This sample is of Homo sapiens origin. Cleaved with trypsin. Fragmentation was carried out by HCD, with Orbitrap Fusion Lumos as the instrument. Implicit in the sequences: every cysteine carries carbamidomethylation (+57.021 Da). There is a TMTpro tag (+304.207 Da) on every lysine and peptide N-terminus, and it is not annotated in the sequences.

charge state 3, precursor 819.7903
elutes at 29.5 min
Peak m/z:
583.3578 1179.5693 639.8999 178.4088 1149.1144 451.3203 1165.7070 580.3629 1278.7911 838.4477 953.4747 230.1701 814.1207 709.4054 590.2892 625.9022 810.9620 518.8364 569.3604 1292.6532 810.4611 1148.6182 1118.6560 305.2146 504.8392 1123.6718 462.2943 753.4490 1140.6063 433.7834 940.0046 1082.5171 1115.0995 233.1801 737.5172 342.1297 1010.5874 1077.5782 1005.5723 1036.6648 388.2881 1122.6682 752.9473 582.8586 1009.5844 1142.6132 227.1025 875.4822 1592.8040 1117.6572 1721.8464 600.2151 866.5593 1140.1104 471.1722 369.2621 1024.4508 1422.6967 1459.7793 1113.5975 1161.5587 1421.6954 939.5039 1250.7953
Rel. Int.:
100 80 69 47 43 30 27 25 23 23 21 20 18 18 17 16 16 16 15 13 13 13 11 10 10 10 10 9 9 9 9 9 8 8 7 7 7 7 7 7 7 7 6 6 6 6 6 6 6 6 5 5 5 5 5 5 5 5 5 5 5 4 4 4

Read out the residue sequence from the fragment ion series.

With a charge of 3+, the precursor at m/z 819.7903 amounts to 2456.349 Da as a neutral molecule.

y series, reading in from the C-terminus, initial value water plus a proton (19.018):
y1 451.3203: +432.3025 = K(+304.21)
y2 580.3629: +129.0426 = E
y3 709.4054: +129.0425 = E
y4 838.4477: +129.0423 = E
y5 953.4747: +115.0270 = D
y6 1082.5171: +129.0424 = E
y7 1179.5693: +97.0522 = P
y8 1292.6532: +113.0839 = L/I
y9 1421.6954: +129.0422 = E
Remainder from the last y ion to MH+: 1035.66 = an unread stretch

b series from the N-terminal end, starting value H+ (1.007):
b1 737.5172: +736.5099 = K(+304.21) with the terminal +304.21
b2 866.5593: +129.0421 = E
b4 1036.6648: +170.1055 = a mass that would fit A + V, or G + L/I
b5 1165.7070: +129.0422 = E
b6 1278.7911: +113.0841 = L/I

Combined: KE(170.1055 Da)ELPEDEEEK. These steps give only the mass of each gap. Each L may be isoleucine.

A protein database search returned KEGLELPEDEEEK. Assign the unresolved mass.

170.1055 = GL (calculated 170.106)
Whole peptide: calculated 2456.347 Da, measured 2456.349.

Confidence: 99%
Labelled peaks: 451.3203 (y1), 580.3629 (y2), 709.4054 (y3), 838.4477 (y4), 953.4747 (y5), 1082.5171 (y6), 1179.5693 (y7), 590.2892 (y7 2+), 1292.6532 (y8), 1421.6954 (y9), 737.5172 (b1), 369.2621 (b1 2+), 866.5593 (b2), 433.7834 (b2 2+), 462.2943 (b3 2+), 1036.6648 (b4), 518.8364 (b4 2+), 1165.7070 (b5), 583.3578 (b5 2+), 1278.7911 (b6), 639.8999 (b6 2+), 752.9473 (b8 2+), 810.4611 (b9 2+), 939.5039 (b11 2+), 1161.5587 (y7-H2O), 1250.7953 (a6), 814.1207 (precursor-NH3 3+), 227.1025 (int. PE), 342.1297 (int. PED), 471.1722 (int. PEDE), 600.2151 (int. PEDEE), 305.2146 (whole tag), 753.4490 (b8 2+ isotope), 810.9620 (b9 2+ isotope), 940.0046 (b11 2+ isotope), 1422.6967 (y9 isotope)